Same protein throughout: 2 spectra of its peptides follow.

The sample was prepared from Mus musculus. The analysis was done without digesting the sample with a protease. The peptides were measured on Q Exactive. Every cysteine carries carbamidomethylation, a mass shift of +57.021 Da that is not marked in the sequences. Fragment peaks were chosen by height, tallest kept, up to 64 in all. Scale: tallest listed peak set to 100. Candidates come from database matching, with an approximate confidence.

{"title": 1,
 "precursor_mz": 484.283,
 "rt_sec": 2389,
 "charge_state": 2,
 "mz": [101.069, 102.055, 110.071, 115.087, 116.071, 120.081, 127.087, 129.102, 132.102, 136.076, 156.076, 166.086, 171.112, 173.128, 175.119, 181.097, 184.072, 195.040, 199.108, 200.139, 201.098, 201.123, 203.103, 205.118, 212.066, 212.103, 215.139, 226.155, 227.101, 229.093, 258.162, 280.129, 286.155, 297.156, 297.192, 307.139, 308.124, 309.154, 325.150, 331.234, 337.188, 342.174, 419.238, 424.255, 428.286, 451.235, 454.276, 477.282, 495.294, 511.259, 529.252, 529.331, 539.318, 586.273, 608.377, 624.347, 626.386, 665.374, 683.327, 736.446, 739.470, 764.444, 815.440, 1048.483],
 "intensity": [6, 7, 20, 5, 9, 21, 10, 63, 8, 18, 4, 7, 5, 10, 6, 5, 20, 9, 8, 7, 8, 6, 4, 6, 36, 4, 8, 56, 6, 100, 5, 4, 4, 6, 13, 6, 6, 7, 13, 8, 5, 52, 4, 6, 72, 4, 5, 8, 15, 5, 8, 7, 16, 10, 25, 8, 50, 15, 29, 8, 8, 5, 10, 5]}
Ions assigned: [(132.10, "y1"), (171.11, "int. PT-28"), (181.10, "int. PT-18"), (199.11, "int. PT"), (200.14, "int. KA"), (201.10, "a2"), (212.07, "b2-17"), (226.16, "int. PK"), (229.09, "b2"), (297.19, "int. PKA"), (325.15, "b3-17"), (331.23, "y3"), (342.17, "b3"), (424.26, "int. PTPK"), (428.29, "y4"), (495.29, "int. PTPKA"), (529.33, "y5"), (608.38, "y6-18"), (626.39, "y6"), (739.47, "y7")]
Peptide call: NNLPTPKAI
Posterior probability: 99%

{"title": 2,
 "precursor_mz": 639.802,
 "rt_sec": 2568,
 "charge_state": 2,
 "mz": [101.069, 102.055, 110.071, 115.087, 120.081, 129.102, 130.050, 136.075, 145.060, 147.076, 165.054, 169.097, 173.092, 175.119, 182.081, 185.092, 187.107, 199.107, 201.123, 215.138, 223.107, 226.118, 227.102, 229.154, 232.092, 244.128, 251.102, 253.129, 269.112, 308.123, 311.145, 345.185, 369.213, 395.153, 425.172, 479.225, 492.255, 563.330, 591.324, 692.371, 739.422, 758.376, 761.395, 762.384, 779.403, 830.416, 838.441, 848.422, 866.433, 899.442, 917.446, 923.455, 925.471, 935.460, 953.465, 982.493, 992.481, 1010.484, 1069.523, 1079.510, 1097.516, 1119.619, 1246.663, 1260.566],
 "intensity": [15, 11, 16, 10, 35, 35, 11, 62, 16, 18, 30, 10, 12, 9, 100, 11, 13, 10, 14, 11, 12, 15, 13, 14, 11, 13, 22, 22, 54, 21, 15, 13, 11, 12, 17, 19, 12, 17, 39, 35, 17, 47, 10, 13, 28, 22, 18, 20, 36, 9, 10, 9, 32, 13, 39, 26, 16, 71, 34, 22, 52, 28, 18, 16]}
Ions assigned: [(120.08, "Imm-F"), (136.08, "Imm-Y"), (145.06, "int. SG"), (182.08, "y1"), (201.12, "int. VT"), (232.09, "int. SSG"), (251.10, "y2-18"), (269.11, "y2"), (308.12, "y3-18"), (345.19, "b3"), (395.15, "y4-18"), (492.26, "b4"), (563.33, "a5"), (591.32, "b5"), (692.37, "b6"), (761.40, "b7-18"), (779.40, "b7"), (838.44, "a8"), (848.42, "b8-18"), (866.43, "b8"), (925.47, "a9"), (935.46, "b9-18"), (953.47, "b9"), (982.49, "a10"), (992.48, "b10-18"), (1010.48, "b10"), (1069.52, "a11"), (1079.51, "b11-18"), (1097.52, "b11")]
Peptide call: STRFVTSSSGSY
Posterior probability: 99%

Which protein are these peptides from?
Keratin, type I cytoskeletal 19 (Krt19, P19001).

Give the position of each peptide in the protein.
STRFVTSSSGSY (49-60), NNLPTPKAI (395-403).

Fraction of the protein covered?
The covered part amounts to 21 of 403 residues (5%).